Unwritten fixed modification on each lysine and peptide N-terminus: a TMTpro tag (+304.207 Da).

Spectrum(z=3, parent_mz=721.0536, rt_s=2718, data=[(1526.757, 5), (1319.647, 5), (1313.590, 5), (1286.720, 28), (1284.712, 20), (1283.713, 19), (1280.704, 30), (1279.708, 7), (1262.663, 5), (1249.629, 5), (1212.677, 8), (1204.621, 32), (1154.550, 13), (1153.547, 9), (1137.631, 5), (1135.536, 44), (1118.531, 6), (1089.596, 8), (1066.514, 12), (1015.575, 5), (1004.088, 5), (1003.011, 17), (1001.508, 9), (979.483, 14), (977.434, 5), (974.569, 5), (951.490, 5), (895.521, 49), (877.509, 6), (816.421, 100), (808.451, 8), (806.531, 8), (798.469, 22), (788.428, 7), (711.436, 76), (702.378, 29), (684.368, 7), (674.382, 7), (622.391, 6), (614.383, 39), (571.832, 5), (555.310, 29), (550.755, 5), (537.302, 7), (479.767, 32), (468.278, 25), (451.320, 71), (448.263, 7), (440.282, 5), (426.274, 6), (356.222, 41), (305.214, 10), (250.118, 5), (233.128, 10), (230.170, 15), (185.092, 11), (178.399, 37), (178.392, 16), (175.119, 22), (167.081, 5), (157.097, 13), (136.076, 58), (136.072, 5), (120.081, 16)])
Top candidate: YSFNYSSLPSPYK
Match confidence: 0.99
Other contenders: -
Molecular formula: C90[13C]14H151N17[15N]4O28; Monoisotopic mass: 2160.1389 Da; Matched intensity: 64%; Bonds covered: 12 of 12; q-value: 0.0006; Taxon: Saccharomyces cerevisiae; Observed mass: 2160.139 Da; Residues the ladder does not order: none
Peak labels: 120.081 (imm(F)) | 136.076 (imm(Y)) | 157.097 (int(PS-CO)) | 167.081 (int(PS-H2O)) | 185.092 (int(PS)) | 305.214 (intact tag) | 356.222 (y3++) | 440.282 (a1) | 448.263 (y5++) | 451.320 (y1) | 468.278 (b1) | 537.302 (b2-H2O) | 555.310 (b2) | 614.383 (y2) | 674.382 (a3) | 684.368 (b3-H2O) | 702.378 (b3) | 711.436 (y3) | 788.428 (a4) | 798.469 (y4) | 816.421 (b4) | 877.509 (y5-H2O) | 895.521 (y5) | 951.490 (a5) | 979.483 (b5) | 1066.514 (b6) | 1135.536 (b7-H2O) | 1153.547 (b7) | 1154.550 (b7 isotope)

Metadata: Origin (species): Saccharomyces cerevisiae. Cells harvested by centrifugation, rinsed with 20% TCA, digested, TMT-labelled and multiplexed; proteome and phosphopeptide-enriched fractions analysed on Orbitrap Fusion Lumos and Orbitrap Eclipse. Conditions of this sample: strain: W303; material: cells; genotype: wild type; medium: YEPD (yeast extract, peptone, glucose); method: TMT isobaric labelling. The protease here was trypsin. Precursor fragmentation: HCD.